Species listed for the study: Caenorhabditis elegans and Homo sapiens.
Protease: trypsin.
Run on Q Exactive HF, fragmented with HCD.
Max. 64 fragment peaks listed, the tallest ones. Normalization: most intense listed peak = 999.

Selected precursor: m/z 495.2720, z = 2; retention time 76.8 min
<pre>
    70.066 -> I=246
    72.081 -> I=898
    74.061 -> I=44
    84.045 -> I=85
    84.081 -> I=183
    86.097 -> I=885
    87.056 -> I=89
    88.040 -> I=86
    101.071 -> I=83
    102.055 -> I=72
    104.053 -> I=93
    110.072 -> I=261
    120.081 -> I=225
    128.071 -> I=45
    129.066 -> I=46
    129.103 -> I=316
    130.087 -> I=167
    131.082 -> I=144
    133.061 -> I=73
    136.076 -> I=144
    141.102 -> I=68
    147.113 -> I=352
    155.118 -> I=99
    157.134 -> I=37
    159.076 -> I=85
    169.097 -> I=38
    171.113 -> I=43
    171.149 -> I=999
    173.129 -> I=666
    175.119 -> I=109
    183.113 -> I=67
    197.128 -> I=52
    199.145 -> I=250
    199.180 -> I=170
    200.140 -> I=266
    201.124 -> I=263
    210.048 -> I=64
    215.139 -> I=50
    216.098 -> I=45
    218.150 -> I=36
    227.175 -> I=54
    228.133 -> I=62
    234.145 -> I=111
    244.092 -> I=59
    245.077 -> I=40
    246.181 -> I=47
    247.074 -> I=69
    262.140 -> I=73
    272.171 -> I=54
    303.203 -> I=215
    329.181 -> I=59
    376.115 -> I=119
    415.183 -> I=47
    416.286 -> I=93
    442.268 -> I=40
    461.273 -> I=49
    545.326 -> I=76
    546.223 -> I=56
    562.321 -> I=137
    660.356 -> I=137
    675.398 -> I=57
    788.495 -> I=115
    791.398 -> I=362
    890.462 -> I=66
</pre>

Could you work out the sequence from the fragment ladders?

The uncharged mass of the precursor at m/z 495.2720 (2+) is 988.529 Da.

y fragments, read from the C-terminus, starting with one water and one proton (19.018):
y1 147.113: +128.095 = K
y2 246.181: +99.068 = V
y3 303.203: +57.022 = G
y4 416.286: +113.083 = L/I
y5 545.326: +129.040 = E
y6 660.356: +115.030 = D
y7 791.398: +131.042 = M
y8 890.462: +99.064 = V
Step from the last y ion to MH+: 99.07 = V

The spectrum matches VVMDEIGVK, whose calculated mass is 988.526 Da. Caveat: nothing in these steps tells L from I.

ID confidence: 99%
Assigned peaks:
imm(V): 72.081
imm(E-18): 84.045
imm(K-17): 84.081
imm(L/I): 86.097
imm(D): 88.040
imm(E): 102.055
imm(M): 104.053
y1-18: 129.103
y1-17: 130.087
y1: 147.113
IG internal: 171.113
a2: 171.149
b2: 199.145
DE internal: 245.077
y2: 246.181
MD internal: 247.074
y3: 303.203
MDE internal: 376.115
DEIG internal: 415.183
y4: 416.286
y5: 545.326
y6: 660.356
y7: 791.398
y8: 890.462